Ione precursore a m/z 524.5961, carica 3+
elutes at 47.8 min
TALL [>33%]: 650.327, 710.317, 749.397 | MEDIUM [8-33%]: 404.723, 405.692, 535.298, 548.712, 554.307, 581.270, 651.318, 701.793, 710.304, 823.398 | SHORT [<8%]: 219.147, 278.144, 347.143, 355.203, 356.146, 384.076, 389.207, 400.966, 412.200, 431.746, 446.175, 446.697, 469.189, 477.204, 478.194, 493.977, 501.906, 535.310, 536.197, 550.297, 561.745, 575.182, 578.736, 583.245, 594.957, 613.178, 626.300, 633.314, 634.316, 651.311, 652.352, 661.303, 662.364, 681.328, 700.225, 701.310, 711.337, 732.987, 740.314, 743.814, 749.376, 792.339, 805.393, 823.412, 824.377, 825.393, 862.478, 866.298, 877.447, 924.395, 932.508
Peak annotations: 347.143 is b6-17^2+, 412.200 is b7^2+, 431.746 is y7^2+, 535.298 is y4, 581.270 is b5, 633.314 is b11-18^2+, 650.327 is y5, 710.304 is b6, 749.397 is y6, 805.393 is b7-18, 823.398 is b7, 862.478 is y7
Possible sequences:
* DSHQLEIVDFVNR, probability 90%
Formula: C68H106N20O23
Monoisotopic mass: 1570.7740 Da
Precursor mass error: -4.8 ppm
Share of listed intensity explained: 45%
Cleavages seen: 5 of 12
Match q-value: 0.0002
Taxon: Candidatus Lokiarchaeum

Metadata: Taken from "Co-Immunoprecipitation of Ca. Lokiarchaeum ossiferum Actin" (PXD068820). Biological source: Candidatus Lokiarchaeum ossiferum. Recorded for this sample: material: formaldehyde-crosslinked cell lysate; treatment: IgG beads (control); extract: immunoprecipitation, on-bead digest. Digestion was done with trypsin. Source instrument: timsTOF HT.